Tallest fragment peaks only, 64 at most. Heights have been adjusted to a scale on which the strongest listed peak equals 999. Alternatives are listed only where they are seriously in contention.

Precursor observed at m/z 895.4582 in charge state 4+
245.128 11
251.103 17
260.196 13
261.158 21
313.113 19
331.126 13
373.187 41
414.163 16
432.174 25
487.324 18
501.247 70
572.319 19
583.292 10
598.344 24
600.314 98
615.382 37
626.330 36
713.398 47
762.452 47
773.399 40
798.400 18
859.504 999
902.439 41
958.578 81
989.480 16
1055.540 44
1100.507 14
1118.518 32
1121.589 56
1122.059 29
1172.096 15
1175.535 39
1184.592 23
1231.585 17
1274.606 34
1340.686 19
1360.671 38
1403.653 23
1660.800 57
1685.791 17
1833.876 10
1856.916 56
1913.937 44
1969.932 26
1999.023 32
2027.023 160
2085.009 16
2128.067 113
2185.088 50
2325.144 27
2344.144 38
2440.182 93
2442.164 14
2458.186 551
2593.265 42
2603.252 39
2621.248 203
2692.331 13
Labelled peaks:
  260.196 y2
  487.324 y4
  615.382 y5
  762.452 y6
  859.504 y7
  958.578 y8
  261.158 b2
  626.330 b5
  773.399 b6
  902.439 b7
  989.480 b8
  1118.518 b9
  1175.535 b10
  1274.606 b11
  1403.653 b12
  1660.800 b14
  1856.916 b16
  1913.937 b17
  2027.023 b18
  2128.067 b19
  2185.088 b20
  1172.096 b22 2+
  2458.186 b23
  2621.248 b24
  1360.671 b25 2+
  1100.507 b9-H2O
  1055.540 b19-H2O 2+
  2325.144 b22-H2O
  2440.182 b23-H2O
  2603.252 b24-H2O
  1999.023 a18
  2593.265 a24
  245.128 int PF
  331.126 int GGTD
  373.187 int PFQ
  501.247 int PFQQ
  600.314 int PFQQV
  713.398 int PFQQVI
Peptide: LFLDHFESEGVETRPVGLTGGTDYVPFQQVIK
Match probability: 99%
Modified residues: none
Molecular formula: C164H248N40O50
Calculated mass: 3577.8093 Da
Explained intensity: 89%
Observed mass: 3577.804 Da
Order taken from the database: L1-F2, L3-H5, T13-R14, P15-V16, G21-T22, Q29-V30, I31-K32

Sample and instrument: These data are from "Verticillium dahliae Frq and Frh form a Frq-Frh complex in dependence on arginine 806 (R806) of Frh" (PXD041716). This sample is of Verticillium dahliae JR2 origin. The study tests whether the clock proteins Frq and Frh of the plant pathogenic fungus Verticillium dahliae form a complex, and whether this depends on arginine 806 of Frh. GFP pull-downs from strains expressing Frh-GFP or Frh(R806H)-GFP were compared with a wild-type control carrying free GFP, in three biological replicates. Conditions of this sample: strain: JR2; material: mycelium; medium: simulated xylem medium; time: 2 days; extract: GFP pull-down eluate. Proteolytic enzyme: trypsin. What were the spectra measured on? Q Exactive HF. Where isotope peaks gave a fragment's charge, it was converted to its singly charged m/z.